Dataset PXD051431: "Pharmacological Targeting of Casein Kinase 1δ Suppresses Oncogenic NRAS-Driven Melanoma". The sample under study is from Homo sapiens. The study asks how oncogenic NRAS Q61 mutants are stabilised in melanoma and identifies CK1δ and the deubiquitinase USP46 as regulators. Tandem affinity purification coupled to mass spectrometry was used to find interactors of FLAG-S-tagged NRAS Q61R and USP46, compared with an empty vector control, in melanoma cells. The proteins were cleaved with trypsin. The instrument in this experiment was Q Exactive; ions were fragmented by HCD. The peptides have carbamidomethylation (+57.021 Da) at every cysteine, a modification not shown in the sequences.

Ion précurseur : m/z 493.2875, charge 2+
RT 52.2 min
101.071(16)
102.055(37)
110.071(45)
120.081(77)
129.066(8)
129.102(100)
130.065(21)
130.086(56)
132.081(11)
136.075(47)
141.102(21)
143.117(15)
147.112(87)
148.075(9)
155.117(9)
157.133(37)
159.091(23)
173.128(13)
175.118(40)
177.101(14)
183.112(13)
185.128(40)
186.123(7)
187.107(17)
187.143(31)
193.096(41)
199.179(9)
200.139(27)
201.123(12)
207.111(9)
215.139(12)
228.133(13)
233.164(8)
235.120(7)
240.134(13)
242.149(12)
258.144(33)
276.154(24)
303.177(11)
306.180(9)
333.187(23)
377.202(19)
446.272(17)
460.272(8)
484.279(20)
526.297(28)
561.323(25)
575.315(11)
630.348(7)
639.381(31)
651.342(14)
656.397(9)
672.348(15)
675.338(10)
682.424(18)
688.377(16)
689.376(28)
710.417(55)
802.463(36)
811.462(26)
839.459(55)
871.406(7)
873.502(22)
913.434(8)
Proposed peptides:
1. [+27.9949]-LRVELAEK - 0.70
Matched peaks: 102.055 -> Imm-E | 129.102 -> y1-H2O | 130.086 -> y1-NH3 | 147.112 -> y1 | 258.144 -> y2-H2O | 276.154 -> y2 | 460.272 -> y4 | 484.279 -> parent-H2O^2+ | 526.297 -> b4 | 639.381 -> b5 | 682.424 -> a6 | 710.417 -> b6 | 811.462 -> a7 | 839.459 -> b7